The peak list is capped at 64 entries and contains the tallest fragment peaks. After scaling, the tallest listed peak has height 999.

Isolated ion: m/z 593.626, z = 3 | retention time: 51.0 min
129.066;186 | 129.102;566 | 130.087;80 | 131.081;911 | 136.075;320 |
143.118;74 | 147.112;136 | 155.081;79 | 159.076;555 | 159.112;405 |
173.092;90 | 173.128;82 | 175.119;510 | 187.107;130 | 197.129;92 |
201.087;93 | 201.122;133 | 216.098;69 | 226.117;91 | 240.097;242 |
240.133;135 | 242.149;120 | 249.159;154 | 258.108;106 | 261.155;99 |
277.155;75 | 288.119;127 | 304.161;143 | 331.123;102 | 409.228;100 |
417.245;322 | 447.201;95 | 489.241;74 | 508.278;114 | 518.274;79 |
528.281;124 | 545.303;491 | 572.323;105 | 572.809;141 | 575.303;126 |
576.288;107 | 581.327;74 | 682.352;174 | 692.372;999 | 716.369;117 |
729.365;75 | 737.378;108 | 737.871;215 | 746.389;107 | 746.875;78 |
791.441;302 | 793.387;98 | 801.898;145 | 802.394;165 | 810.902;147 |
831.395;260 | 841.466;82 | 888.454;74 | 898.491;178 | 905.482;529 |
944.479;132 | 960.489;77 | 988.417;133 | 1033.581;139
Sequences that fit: no confident match
Precursor neutral mass: 1777.856 Da

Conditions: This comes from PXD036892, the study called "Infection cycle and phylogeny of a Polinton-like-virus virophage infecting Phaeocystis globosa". The study isolates and characterises a virophage (PgVV-14T) that co-infects the alga Phaeocystis globosa together with the giant virus PgV-14T. Proteomics was done on purified viral particles, a virophage-only lysate, and infected versus control cells at early, middle and late infection (4, 6 and 8 h). Recorded for this sample: method: Q Exactive HF. The protein sample was treated with trypsin for digestion. The fragments were produced by HCD.